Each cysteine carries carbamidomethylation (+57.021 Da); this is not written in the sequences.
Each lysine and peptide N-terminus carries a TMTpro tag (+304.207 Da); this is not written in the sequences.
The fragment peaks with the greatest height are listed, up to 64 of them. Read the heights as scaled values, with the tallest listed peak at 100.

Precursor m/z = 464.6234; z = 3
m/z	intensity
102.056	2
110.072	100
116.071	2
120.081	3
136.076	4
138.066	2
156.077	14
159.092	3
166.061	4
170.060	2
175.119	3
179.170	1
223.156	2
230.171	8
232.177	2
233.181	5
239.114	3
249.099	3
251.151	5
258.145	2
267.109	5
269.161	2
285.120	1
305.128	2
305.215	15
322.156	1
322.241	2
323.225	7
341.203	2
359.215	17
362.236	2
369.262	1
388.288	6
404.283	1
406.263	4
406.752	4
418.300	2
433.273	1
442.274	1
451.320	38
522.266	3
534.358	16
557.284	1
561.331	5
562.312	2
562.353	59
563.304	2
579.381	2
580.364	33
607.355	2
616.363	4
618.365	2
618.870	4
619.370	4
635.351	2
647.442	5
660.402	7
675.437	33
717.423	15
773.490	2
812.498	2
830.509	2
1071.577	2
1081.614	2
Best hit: TGVIHEK [0.98]
Modified residues: only the fixed ones
Formula: C50[13C]14H108N12[15N]4O17
Share of listed intensity explained: 73%
Cleavages seen: 5 of 6
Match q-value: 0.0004
Protein's organism: Homo sapiens
Measured neutral mass: 1390.848 Da
Stretches of unproven order: G2-V3
Assigned peaks: 451.320 (y1), 580.364 (y2), 717.423 (y3), 359.215 (y3^2+), 830.509 (y4), 406.263 (b1), 562.353 (b3), 675.437 (b4), 812.498 (b5), 406.752 (b5^2+), 534.358 (a3), 647.442 (a4), 223.156 (int. IH-CO), 239.114 (int. HE-CO), 249.099 (int. HE-H2O), 251.151 (int. IH), 267.109 (int. HE), 102.056 (immonium E), 110.072 (immonium H), 305.215 (whole tag)

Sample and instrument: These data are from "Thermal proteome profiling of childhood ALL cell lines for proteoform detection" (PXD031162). The sample comes from Homo sapiens. Experimental condition: material: cells; health: childhood B cell precursor acute lymphoblastic leukemia; extract: soluble protein after heat treatment; fraction: 55. Proteins were digested with trypsin. Spectra from Q Exactive HF, fragmentation method HCD.